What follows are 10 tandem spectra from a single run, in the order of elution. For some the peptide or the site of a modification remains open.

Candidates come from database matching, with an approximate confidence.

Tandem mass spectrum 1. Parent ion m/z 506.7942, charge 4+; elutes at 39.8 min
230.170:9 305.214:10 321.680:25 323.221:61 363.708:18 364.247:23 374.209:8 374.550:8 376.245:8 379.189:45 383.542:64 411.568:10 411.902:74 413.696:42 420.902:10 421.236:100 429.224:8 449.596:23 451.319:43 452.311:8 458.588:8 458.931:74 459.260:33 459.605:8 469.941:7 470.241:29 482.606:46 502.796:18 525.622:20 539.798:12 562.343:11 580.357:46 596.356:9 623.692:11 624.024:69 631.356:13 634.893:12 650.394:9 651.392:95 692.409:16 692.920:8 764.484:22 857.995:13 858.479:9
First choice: none found

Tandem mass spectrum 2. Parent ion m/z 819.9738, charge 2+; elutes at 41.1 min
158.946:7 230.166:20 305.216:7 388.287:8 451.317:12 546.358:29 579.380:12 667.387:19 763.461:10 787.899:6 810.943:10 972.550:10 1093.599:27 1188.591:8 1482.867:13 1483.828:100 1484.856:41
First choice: (ac)-AK(tmtpro)PLTDSEK(tmtpro) - likely
Peak labels:
451.317 y1+
546.358 b2+
667.387 y3+
763.461 y8++
972.550 b6+
1093.599 y7+

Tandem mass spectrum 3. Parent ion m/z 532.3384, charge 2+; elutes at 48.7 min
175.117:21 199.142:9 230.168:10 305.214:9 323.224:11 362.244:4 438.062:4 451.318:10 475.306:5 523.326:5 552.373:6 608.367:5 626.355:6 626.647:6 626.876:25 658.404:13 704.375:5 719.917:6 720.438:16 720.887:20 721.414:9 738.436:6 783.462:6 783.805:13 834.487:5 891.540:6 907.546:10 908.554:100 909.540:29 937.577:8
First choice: none found

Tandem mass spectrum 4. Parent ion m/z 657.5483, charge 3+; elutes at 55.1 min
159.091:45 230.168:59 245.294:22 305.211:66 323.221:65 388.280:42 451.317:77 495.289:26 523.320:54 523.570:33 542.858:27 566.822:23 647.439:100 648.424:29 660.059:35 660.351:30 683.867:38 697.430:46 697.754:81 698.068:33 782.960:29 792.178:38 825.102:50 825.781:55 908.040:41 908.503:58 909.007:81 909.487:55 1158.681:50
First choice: no peptide assigned

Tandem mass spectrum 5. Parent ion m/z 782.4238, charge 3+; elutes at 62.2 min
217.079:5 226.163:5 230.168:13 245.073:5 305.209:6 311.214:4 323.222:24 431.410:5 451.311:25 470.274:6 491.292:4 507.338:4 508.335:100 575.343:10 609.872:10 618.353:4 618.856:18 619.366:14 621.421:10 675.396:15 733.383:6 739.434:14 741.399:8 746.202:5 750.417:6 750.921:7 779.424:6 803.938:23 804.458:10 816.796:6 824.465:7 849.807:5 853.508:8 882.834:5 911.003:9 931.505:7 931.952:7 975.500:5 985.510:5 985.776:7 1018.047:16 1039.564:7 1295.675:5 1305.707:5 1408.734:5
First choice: unknown

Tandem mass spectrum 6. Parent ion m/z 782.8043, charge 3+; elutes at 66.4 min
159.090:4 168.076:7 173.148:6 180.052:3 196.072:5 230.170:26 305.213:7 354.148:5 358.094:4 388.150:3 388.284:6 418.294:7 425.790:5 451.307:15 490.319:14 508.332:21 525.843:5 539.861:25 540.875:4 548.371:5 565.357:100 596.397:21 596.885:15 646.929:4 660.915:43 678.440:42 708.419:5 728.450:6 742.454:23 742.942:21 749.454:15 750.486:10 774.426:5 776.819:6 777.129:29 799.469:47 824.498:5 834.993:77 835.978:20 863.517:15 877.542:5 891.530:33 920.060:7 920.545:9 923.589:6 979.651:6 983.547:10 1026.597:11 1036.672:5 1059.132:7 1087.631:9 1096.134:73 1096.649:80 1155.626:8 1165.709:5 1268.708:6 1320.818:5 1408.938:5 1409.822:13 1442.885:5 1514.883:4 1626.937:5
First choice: (tmtpro)-LK(tmtpro)EVLEYNAIGGK(tmtpro) - confident
Calculated mass: 2345.4140 Da | Mass error: -9.8 ppm | Bond coverage: 10 of 12 | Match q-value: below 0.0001
Peak labels:
305.213 whole tag
418.294 b1+
490.319 b3++
508.332 y2+
539.861 b4++
565.357 y3+
596.397 b5++
660.915 b6++
678.440 y4+
742.454 b7++
776.819 precursor-H2O+++
777.129 precursor-NH3+++
799.469 b8++
834.993 b9++
863.517 y6+
891.530 b10++
920.060 b11++
979.651 b3+
1026.597 y7+
1155.626 y8+
1268.708 y9+
1320.818 b6+

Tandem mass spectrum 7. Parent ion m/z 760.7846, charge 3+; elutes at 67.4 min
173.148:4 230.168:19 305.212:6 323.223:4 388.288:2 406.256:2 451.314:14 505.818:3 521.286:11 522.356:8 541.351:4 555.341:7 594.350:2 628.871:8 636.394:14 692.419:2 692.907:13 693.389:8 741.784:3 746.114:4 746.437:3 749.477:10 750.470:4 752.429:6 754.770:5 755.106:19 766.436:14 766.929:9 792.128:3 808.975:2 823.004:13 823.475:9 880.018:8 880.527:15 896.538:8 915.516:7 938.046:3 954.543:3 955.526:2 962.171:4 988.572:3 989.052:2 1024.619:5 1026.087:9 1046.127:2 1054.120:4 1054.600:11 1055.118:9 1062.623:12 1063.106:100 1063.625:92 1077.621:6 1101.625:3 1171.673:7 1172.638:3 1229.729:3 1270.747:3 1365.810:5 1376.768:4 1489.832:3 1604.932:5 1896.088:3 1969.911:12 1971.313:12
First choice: (tmtpro)-TDGK(tmtpro)VFQFLNAK(tmtpro) - confident
Calculated mass: 2279.3459 Da | Mass error: -6.1 ppm | Bond coverage: 10 of 11 | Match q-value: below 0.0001
Peak labels:
305.212 whole tag
406.256 b1+
451.314 y1+
505.818 b4++
521.286 b2+
522.356 y2+
555.341 b5++
628.871 b6++
636.394 y3+
692.907 b7++
749.477 y4+
754.770 precursor-H2O+++
755.106 precursor-NH3+++
766.436 b8++
880.018 b10++
880.527 y10++
896.538 y5+
915.516 b11++
938.046 y11++
1024.619 y6+
1171.673 y7+
1270.747 y8+

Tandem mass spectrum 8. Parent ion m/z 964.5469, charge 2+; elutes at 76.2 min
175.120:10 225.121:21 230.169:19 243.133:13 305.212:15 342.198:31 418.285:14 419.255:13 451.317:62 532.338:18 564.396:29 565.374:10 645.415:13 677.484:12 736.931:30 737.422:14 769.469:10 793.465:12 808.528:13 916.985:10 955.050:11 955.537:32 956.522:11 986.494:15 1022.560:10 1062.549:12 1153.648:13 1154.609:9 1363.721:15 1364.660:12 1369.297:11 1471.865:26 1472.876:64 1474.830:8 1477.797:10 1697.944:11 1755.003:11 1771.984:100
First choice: unknown

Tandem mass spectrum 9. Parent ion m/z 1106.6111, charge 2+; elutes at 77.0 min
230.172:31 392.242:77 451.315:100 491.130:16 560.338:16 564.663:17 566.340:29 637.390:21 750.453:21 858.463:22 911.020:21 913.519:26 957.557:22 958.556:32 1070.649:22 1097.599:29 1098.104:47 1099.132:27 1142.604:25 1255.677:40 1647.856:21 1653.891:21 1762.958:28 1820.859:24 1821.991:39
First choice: (tmtpro)-SPAGLQVLNDYLADK(tmtpro) - confident
Calculated mass: 2211.2396 Da | Mass error: -14.5 ppm | Bond coverage: 9 of 14 | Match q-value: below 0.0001
Peak labels:
392.242 b1+
451.315 y1+
560.338 b3+
566.340 y2+
637.390 y3+
750.453 y4+
911.020 y14++
913.519 y5+
957.557 b7+
1070.649 b8+
1097.599 precursor-H2O++
1098.104 precursor-NH3++
1142.604 y7+
1255.677 y8+

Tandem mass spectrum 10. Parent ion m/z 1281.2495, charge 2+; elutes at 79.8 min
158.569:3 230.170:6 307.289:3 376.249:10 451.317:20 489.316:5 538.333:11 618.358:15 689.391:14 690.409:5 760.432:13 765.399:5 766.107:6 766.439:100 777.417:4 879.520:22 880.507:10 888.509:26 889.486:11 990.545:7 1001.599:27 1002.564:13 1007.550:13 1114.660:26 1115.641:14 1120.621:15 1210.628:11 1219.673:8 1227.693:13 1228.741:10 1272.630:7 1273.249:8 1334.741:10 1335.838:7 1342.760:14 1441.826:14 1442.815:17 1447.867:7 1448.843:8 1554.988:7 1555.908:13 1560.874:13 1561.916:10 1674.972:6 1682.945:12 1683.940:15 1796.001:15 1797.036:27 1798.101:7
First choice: (tmtpro)-ALEAAQIIIDVLQLPMSK(tmtpro) - probable
Calculated mass: 2560.5159 Da | Mass error: -12.3 ppm | Bond coverage: 11 of 17 | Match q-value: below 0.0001 | Source protein: Pseudouridine-5'-phosphatase (PUDP, Q08623) | Protein positions: 54-71 | Protein's organism: Homo sapiens
Peak labels:
376.249 b1+
451.317 y1+
760.432 b5+
766.439 y4+
879.520 y5+
888.509 b6+
990.545 y6-NH3+
1001.599 b7+
1114.660 b8+
1334.741 y9+
1342.760 b10+
1441.826 b11+
1447.867 y10+

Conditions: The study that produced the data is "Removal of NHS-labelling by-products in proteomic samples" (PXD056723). Species in the dataset: Homo sapiens and Bos taurus. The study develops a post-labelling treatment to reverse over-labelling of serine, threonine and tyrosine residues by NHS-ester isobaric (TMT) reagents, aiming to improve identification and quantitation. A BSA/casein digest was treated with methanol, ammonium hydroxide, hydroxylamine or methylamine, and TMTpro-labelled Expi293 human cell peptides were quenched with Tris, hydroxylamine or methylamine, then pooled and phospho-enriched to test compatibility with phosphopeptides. Sample details: strain: Expi293; material: cell line tryptic peptides; treatment: Tris quench. Proteins were proteolysed with trypsin. Run on Orbitrap Ascend, fragmented with HCD.